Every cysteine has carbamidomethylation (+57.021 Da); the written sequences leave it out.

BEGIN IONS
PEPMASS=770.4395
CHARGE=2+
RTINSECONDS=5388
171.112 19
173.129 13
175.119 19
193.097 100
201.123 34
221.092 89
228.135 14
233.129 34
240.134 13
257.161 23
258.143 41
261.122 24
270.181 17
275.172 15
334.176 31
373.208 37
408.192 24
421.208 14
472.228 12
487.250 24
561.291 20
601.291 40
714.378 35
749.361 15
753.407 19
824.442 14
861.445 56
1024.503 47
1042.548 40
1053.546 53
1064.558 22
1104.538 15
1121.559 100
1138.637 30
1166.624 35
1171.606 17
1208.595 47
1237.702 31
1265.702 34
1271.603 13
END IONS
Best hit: (-17.03)-QFGRPLAATQLVQK
Assignment confidence: 90%
Runners-up: -
Modified residues: cyclisation to pyroglutamate on the N-terminus | Elemental formula: C70H114N20O19 | Calculated monoisotopic mass: 1538.8569 Da | Precursor error: +4.9 ppm | Share of listed intensity explained: 24% | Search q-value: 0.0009 | Protein: glutaryl-CoA dehydrogenase (ETF) (gcdH, Q1LJZ8) | Protein positions: 283-296 | Species: Cupriavidus metallidurans | Neutral mass: 1538.864 Da
Ions assigned:
- 275.172: y(2)
- 472.228: b(4)
- 753.407: b(7)
- 824.442: b(8)
- 1053.546: b(10)
- 1166.624: b(11)
- 1265.702: b(12)
- 257.161: y(2)-H2O
- 258.143: y(2)-NH3
- 1138.637: a(11)
- 1237.702: a(12)
Probably mixed in: GYLSPYFINNPEK, 2+, precursor 771.39. Ions: b(2) 221.092, b(3) 334.176, y(3) 373.208, b(4) 421.208, y(4) 487.250, y(5) 601.291, y(6) 714.378, y(7) 861.445, y(9) 1121.559, y(10) 1208.595

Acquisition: The sample derives from Cupriavidus metallidurans CH34. Conditions of this sample: medium: Tris-buffered mineral salt medium with sodium gluconate. The proteins had been digested by trypsin. Mass spectrometer: Orbitrap Exploris 480. Fragmentation method: HCD.